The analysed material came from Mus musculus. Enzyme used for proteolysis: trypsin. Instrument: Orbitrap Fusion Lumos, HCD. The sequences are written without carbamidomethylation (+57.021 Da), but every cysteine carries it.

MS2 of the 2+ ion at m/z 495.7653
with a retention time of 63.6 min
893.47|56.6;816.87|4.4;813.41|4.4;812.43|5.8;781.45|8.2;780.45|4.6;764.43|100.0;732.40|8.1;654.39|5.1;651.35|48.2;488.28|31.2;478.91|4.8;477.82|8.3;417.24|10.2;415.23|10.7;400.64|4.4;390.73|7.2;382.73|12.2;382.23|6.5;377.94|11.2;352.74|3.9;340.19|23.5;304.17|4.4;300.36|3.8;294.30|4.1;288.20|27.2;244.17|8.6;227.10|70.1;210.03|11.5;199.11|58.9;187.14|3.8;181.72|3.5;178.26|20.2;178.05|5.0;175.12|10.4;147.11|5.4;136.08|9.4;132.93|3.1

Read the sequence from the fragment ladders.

The precursor ion at m/z 495.7653 carries charge 2+, so its neutral mass is 989.516 Da.

We read the y series from the C-terminus, starting from water plus a proton (19.018):
y1 175.12: +156.10 = R
y2 288.20: +113.08 = L/I
y3 417.24: +129.04 = E
y4 488.28: +71.04 = A
y5 651.35: +163.07 = Y
y6 764.43: +113.08 = L/I
y7 893.47: +129.04 = E
Whole peptide (MH+) minus the last y ion: 97.05 = P

The b series is read from the N-terminus and starts from a proton (1.007):
b2 227.10: +226.09 = a gap consistent with E + P
b3 340.19: +113.09 = L/I

The match is the peptide PELYAELR. Its calculated mass is 989.518 Da. The steps do not tell L from I, so the letters chosen there are not shown by the ladders.

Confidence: 99%
What each peak is:
764.43 → y(6)
227.10 → b(2)
199.11 → a(2)
893.47 → y(7)
651.35 → y(5)
488.28 → y(4)
288.20 → y(2)
340.19 → b(3)
175.12 → y(1)
417.24 → y(3)
136.08 → immonium Y